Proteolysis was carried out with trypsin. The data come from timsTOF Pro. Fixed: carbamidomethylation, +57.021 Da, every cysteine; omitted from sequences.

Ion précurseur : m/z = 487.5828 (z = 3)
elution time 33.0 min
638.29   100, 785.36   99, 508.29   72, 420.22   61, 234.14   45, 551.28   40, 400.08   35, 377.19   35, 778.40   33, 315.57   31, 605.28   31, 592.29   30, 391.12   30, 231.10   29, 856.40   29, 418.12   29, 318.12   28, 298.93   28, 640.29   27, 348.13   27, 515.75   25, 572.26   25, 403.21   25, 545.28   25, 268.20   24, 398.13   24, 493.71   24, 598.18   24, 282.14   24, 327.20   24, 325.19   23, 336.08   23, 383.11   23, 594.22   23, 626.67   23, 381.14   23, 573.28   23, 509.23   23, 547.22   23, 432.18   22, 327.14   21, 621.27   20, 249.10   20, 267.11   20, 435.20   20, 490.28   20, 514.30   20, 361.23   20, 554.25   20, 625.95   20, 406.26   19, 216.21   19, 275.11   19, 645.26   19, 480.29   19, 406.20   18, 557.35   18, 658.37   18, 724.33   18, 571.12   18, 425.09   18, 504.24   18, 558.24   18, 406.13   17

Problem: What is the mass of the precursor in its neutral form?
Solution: Multiplying (m/z − 1.00728) by 3 gives a neutral mass of 1459.727 Da.

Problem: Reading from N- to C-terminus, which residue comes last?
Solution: Lysine (K)

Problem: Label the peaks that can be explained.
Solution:
y2	234.14
y3	420.22
y5	638.29
y6	785.36
y7	856.40
b4	508.29
y5-NH3	621.27
b3-H2O	361.23
b4-H2O	490.28
b6-H2O	658.37
a4	480.29
int HEPA	435.20

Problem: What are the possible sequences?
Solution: LKHEPAFSMWSK
P(correct): 99%

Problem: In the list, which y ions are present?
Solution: y2, y3, y5, y6 and y7.

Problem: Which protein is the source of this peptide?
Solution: Complement system-related protein C5-1 (A0A5Q2U831, Cyprinus carpio), residues 1069 to 1080; it is shared, with other genes numbering 7.

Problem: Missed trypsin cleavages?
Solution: Missed after K2; count 1.

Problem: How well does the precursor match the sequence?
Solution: The theoretical m/z is 487.5833, which gives an error of -1.1 ppm.